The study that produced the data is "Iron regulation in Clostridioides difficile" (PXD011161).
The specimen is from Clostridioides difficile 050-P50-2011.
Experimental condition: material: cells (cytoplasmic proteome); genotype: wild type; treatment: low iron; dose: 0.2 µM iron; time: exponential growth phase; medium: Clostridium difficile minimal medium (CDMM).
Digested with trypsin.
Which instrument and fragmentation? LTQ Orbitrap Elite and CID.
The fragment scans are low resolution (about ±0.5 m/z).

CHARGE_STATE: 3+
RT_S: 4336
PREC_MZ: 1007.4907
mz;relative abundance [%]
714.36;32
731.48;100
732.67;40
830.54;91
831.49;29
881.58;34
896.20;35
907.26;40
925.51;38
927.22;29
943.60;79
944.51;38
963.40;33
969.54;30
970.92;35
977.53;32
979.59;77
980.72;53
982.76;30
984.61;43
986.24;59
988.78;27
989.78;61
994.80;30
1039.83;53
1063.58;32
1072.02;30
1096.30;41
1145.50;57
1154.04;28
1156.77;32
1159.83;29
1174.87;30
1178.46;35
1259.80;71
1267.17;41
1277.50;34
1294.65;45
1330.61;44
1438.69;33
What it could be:
- ILN[Deamidated]GESVSDM[Oxidation]PVATSDDTDIIVNEDILK [0.80]
Fragment matches: 714.36 -> b7, 731.48 -> y6, 732.67 -> y6 isotope, 830.54 -> y7, 831.49 -> y7 isotope, 881.58 -> y16^2, 925.51 -> b18^2, 943.60 -> y8, 944.51 -> y8 isotope, 979.59 -> y18^2, 982.76 -> b19^2, 1039.83 -> b20^2, 1063.58 -> b10, 1096.30 -> b21^2, 1154.04 -> y21^2, 1267.17 -> b24^2, 1330.61 -> b13